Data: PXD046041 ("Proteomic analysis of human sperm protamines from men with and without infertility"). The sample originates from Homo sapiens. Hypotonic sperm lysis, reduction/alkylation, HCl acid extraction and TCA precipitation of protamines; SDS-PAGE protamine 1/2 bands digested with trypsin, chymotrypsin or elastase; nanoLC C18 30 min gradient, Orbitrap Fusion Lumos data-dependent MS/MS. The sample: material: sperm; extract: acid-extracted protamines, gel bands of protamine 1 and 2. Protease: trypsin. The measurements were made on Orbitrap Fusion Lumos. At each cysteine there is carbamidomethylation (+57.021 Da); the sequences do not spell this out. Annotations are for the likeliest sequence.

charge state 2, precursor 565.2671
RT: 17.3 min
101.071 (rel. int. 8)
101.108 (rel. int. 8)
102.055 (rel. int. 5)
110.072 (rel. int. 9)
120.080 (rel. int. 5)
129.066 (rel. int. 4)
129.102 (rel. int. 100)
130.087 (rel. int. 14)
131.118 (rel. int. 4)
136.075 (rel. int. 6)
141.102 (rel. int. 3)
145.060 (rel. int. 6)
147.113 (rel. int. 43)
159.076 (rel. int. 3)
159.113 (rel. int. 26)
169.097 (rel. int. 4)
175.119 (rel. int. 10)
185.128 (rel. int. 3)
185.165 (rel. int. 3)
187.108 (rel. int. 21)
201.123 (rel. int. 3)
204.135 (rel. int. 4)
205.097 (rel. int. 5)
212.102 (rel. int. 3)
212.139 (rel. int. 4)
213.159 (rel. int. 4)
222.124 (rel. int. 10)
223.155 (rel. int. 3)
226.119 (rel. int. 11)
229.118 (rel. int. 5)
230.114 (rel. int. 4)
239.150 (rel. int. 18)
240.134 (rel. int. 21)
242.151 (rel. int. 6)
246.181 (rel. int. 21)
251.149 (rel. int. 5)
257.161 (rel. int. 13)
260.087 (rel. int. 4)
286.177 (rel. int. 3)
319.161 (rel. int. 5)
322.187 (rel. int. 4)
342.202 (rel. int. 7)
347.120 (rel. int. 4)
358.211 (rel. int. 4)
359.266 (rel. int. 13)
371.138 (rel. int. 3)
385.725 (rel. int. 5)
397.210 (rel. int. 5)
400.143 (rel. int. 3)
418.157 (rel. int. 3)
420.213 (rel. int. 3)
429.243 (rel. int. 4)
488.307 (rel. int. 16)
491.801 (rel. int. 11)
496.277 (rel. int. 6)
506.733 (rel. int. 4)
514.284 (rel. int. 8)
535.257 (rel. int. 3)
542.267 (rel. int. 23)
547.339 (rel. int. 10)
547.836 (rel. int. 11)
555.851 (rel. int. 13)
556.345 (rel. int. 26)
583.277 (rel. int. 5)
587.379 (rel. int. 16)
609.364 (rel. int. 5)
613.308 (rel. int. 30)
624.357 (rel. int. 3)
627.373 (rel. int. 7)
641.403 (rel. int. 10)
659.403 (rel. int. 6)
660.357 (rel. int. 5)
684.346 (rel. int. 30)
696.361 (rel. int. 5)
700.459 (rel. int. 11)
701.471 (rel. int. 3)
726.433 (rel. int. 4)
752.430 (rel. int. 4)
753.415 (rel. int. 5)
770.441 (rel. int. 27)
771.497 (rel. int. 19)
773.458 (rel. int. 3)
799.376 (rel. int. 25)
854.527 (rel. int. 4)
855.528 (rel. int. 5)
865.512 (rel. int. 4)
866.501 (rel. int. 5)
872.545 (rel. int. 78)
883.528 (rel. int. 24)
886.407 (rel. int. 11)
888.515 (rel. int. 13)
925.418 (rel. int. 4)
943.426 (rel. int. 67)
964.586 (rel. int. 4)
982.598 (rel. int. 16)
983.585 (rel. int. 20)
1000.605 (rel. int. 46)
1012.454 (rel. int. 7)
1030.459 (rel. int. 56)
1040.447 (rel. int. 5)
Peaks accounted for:
175.119: y_1
322.187: y_2
542.267: y_4
613.308: y_5
684.346: y_6
799.376: y_7
886.407: y_8
943.426: y_9
1030.459: y_10
187.108: b_2
925.418: y_9-18
1012.454: y_10-18
506.733: y_10-18^2
169.097: b_2-18
226.119: b_3-18
159.113: a_2
260.087: int. GSD
347.120: int. SGSD
120.080: Imm-F
136.075: Imm-Y
Plausible peptides:
1. VSGSDAAGYFR (prob. 99%)
Precursor error: -0.3 ppm
Share of listed intensity explained: 29%
Backbone bonds with an ion: 9 of 10
Protein match: Testis-specific H1 histone (H1-7, Q75WM6)
Residues: 111-121